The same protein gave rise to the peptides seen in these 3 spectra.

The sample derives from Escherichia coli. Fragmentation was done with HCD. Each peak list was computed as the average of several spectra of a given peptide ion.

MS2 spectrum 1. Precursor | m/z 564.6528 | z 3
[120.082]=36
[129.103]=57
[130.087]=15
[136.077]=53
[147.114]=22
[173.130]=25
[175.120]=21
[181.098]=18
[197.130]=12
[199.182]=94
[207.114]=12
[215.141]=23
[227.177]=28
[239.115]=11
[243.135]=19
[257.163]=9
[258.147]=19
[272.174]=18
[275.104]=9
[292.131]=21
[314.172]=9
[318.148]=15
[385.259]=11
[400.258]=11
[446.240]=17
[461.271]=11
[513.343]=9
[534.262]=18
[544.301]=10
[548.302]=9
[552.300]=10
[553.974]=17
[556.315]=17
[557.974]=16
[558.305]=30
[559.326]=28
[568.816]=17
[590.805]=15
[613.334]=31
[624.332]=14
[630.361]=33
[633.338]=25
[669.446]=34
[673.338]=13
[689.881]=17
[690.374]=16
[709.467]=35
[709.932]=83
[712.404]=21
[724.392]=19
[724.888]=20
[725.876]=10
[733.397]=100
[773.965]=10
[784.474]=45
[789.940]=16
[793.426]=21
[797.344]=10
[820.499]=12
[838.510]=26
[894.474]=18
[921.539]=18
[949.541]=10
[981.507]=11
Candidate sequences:
  LLSLENTHN(+0.98)GKVLPR [0.99]
Fragment annotation: 733.40 -> y13++, 199.18 -> a2+, 784.47 -> y7+, 669.45 -> y6+, 227.18 -> b2+, 633.34 -> y11++, 175.12 -> y1+, 724.89 -> y13-NH3++, 724.39 -> y13-H2O++, 921.54 -> y8+, 272.17 -> y2+, 446.24 -> b8-NH3++, 689.88 -> y12++, 568.82 -> y10++, 789.94 -> y14++, 690.37 -> y12++ isotope, 624.33 -> y11-H2O++, 385.26 -> y3+, 461.27 -> y8++

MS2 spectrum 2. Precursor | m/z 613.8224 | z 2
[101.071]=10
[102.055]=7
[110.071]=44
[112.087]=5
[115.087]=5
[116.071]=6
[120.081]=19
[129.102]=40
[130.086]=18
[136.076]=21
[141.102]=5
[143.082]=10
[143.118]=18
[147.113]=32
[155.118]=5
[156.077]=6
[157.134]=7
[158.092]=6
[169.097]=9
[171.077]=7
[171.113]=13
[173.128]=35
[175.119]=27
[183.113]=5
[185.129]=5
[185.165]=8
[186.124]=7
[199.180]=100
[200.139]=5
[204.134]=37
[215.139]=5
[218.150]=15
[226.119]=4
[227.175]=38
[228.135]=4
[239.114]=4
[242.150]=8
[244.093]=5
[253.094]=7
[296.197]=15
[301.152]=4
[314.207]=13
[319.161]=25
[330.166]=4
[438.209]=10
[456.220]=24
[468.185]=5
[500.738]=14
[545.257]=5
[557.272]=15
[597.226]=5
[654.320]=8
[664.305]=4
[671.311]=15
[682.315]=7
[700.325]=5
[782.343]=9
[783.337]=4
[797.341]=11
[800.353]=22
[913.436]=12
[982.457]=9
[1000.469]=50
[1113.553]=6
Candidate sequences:
  LLSLENTHN(+0.98)GK [0.99]
Fragment annotation: 199.18 -> a2+, 1000.47 -> y9+, 110.07 -> imm H, 129.10 -> y1-H2O+, 227.18 -> b2+, 204.13 -> y2+, 147.11 -> y1+, 319.16 -> y3+, 456.22 -> y4+, 800.35 -> y7+, 130.09 -> y1-NH3+, 671.31 -> y6+, 557.27 -> y5+, 296.20 -> b3-H2O+, 500.74 -> y9++, 314.21 -> b3+, 913.44 -> y8+, 438.21 -> y4-H2O+, 982.46 -> y9-H2O+, 782.34 -> y7-H2O+, 253.09 -> HN(+0.98) internal, 186.12 -> y2-H2O+, 102.06 -> imm E, 1113.55 -> y10+, 244.09 -> EN internal, 468.19 -> NTHN(+0.98) internal, 239.11 -> TH internal, 301.15 -> y3-H2O+, 783.34 -> y7-H2O+ isotope, 330.17 -> SLE internal

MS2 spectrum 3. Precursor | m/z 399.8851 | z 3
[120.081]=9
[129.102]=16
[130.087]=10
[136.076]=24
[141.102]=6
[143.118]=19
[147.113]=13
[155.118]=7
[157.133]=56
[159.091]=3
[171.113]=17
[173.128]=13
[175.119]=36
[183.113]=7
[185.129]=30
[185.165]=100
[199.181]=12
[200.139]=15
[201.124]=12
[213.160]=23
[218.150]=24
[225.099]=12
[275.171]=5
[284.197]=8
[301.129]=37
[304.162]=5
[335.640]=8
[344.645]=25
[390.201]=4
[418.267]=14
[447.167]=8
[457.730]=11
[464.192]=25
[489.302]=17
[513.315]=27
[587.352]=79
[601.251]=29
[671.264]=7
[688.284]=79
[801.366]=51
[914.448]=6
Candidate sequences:
  LVALLSHC(+57.02)ER [0.99]
Fragment annotation: 185.17 -> a2+, 688.28 -> y5+, 157.13 -> AL-CO internal, 801.37 -> y6+, 301.13 -> y4++, 175.12 -> y1+, 185.13 -> AL internal, 601.25 -> y4+, 344.65 -> y5++, 464.19 -> y3+, 213.16 -> b2+, 143.12 -> VA-CO internal, 171.11 -> VA internal, 173.13 -> LS-CO internal, 225.10 -> SH internal, 201.12 -> LS internal, 457.73 -> y7++, 447.17 -> y3-NH3+, 284.20 -> b3+, 335.64 -> y5-H2O++, 183.11 -> LS-H2O internal, 914.45 -> y7+, 304.16 -> y2+

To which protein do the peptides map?
Low specificity L-threonine aldolase (ltaE, P75823).

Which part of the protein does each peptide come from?
LVALLSHCER (63-72), LLSLENTHNGK (132-142), LLSLENTHNGKVLPR (132-146).

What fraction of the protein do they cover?
The coverage comes to 25 of 333 residues, or 8%.